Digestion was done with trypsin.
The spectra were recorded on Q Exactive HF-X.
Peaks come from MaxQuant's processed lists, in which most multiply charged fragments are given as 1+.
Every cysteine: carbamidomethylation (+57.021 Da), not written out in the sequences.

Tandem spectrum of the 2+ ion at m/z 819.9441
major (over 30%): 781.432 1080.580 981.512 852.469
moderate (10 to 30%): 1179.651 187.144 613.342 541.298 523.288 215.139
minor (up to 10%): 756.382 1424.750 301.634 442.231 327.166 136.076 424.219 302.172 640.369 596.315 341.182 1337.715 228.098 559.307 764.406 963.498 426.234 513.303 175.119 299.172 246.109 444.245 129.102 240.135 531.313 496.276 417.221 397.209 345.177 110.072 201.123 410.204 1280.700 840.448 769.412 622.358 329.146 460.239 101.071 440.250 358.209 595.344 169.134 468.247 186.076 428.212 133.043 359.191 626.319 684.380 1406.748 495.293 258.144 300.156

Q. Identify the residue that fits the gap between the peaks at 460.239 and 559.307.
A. The two peaks differ by 99.068; this matches valine (V), residue mass 99.068.

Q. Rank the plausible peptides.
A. TLSGTVVEAPAPVNQR (very strong, 99%)

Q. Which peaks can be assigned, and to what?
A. 175.119 is y1+, 417.221 is y3+, 613.342 is y5+, 684.380 is y6+, 781.432 is y7+, 852.469 is y8+, 981.512 is y9+, 1080.580 is y10+, 1179.651 is y11+, 1280.700 is y12+, 1337.715 is y13+, 1424.750 is y14+, 769.412 is y15++, 215.139 is b2+, 302.172 is b3+, 359.191 is b4+, 460.239 is b5+, 559.307 is b6+, 596.315 is y5-NH3+, 764.406 is y7-NH3+, 963.498 is y9-H2O+, 1406.748 is y14-H2O+, 341.182 is b4-H2O+, 442.231 is b5-H2O+, 541.298 is b6-H2O+, 640.369 is b7-H2O+, 840.448 is b9-H2O+, 187.144 is a2+, 531.313 is a6+, 201.123 is int LS, 228.098 is int SGT-H2O, 240.135 is int APA, 246.109 is int SGT, 258.144 is int LSG, 300.156 is int VEA, 345.177 is int SGTV, 397.209 is int VEAP, 101.071 is immonium Q

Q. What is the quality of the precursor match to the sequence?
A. Using the theoretical m/z of 819.9441, one obtains an error of 0.0 ppm.

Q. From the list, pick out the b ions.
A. b2, b3, b4, b5 and b6.